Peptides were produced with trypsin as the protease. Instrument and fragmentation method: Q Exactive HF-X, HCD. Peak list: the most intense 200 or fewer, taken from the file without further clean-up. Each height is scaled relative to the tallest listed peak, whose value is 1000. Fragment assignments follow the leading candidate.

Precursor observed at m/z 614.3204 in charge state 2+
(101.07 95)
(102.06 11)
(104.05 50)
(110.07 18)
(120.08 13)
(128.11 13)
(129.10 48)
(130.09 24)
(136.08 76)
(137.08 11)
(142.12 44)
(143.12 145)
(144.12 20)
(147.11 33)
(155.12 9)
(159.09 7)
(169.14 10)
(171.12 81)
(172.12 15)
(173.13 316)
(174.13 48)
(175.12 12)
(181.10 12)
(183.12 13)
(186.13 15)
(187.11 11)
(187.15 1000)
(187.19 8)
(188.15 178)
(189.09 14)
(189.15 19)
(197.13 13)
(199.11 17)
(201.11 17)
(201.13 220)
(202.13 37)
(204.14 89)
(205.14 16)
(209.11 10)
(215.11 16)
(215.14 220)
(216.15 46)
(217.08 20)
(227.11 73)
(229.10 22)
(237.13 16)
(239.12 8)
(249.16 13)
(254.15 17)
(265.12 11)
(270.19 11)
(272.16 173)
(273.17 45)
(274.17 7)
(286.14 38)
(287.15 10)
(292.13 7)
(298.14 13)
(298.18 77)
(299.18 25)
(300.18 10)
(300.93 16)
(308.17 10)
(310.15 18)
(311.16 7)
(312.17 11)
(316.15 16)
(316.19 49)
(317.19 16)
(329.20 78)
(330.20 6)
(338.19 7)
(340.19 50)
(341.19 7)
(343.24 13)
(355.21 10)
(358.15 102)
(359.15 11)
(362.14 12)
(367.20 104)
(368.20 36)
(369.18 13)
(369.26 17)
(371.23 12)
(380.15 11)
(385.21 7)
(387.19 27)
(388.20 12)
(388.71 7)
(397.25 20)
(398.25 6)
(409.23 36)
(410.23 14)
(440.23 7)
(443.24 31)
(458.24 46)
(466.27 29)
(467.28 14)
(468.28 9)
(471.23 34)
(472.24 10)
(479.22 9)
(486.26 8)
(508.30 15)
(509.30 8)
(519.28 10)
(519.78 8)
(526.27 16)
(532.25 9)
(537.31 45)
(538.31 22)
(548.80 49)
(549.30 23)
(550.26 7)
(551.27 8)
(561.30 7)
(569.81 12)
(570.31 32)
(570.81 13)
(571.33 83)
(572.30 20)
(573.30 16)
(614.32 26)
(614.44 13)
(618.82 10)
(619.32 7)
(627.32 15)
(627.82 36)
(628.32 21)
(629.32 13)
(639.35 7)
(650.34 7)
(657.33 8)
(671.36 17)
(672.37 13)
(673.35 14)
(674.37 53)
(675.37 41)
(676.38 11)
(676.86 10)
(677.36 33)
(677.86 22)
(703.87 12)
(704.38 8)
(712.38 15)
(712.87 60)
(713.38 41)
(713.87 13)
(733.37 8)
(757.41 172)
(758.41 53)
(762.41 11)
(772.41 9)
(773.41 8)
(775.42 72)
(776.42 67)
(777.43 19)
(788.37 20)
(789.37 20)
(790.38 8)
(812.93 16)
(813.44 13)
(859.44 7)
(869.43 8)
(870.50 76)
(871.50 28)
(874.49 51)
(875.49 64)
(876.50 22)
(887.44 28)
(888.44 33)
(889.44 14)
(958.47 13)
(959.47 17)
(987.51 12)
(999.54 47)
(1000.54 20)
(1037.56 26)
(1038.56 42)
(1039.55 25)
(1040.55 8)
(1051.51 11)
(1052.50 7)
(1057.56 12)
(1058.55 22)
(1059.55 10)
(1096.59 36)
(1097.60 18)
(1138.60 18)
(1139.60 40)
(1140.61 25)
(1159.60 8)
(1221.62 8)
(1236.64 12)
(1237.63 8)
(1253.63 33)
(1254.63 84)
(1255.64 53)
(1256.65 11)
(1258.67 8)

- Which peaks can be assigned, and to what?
  175.12 -> y1 +R, 329.20 -> y3 +PG, 458.24 -> y4 +E, 571.33 -> y5 +I, 757.41 -> y6 +W, 870.50 -> y7 +I, 999.54 -> y8 +E, 1096.59 -> y9 +P, 548.80 -> y9 2+, 229.10 -> b2 +MP, 358.15 -> b3 +E, 471.23 -> b4 +I, 312.17 -> y3-NH3, 440.23 -> y4-H2O, 201.11 -> a2, 443.24 -> a4, 614.32 -> prec 2+, 102.06 -> imm. E, 104.05 -> imm. M, 159.09 -> imm. W, 330.20 -> y3 13C, 359.15 -> b3 13C, 549.30 -> y9 2+ 13C, 758.41 -> y6 13C, 871.50 -> y7 13C, 1000.54 -> y8 13C, 1097.60 -> y9 13C

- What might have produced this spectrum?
  1. MPEIWIEPGR, probability 98%
Probable second peptide in the scan: TITVAVDTYVTHAVYGK [z=3] - 147.11 -> y1, 204.14 -> y2, 215.14 -> b2, 316.19 -> b3, 367.20 -> y3, 466.27 -> y4, 537.31 -> y5, 674.37 -> y6, 775.42 -> y7, 874.49 -> y8, 1037.56 -> y9, 1138.60 -> y10, 1253.63 -> y11